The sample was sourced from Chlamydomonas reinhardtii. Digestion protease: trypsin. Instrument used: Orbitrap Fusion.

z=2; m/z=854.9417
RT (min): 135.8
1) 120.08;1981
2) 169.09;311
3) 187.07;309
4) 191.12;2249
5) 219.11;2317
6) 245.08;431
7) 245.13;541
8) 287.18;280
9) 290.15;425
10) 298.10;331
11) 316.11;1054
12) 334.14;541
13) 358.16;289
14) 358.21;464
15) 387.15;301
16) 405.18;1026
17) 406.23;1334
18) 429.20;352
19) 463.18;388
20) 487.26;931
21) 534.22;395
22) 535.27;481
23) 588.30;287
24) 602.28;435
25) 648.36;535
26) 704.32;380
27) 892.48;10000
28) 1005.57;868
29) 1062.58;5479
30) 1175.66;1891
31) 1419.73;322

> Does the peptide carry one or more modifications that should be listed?
No, none.

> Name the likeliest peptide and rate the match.
AFADEIGIPFLETSAK - 99%

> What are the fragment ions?
120.08 (F immonium), 187.07 (int. AD), 191.12 (a2), 219.11 (b2), 245.08 (int. DE), 245.13 (int. PF), 287.18 (y3-18), 290.15 (b3), 298.10 (int. ADE-18), 316.11 (int. ADE), 334.14 (int. FAD), 358.16 (int. DEI), 358.21 (int. IPF), 405.18 (b4), 406.23 (y4), 429.20 (int. ADEI), 463.18 (int. FADE), 487.26 (int. PFLE), 534.22 (b5), 535.27 (y5), 588.30 (int. PFLET), 648.36 (y6), 704.32 (b7), 892.48 (y8), 1005.57 (y9), 1062.58 (y10), 1175.66 (y11), 1419.73 (y13)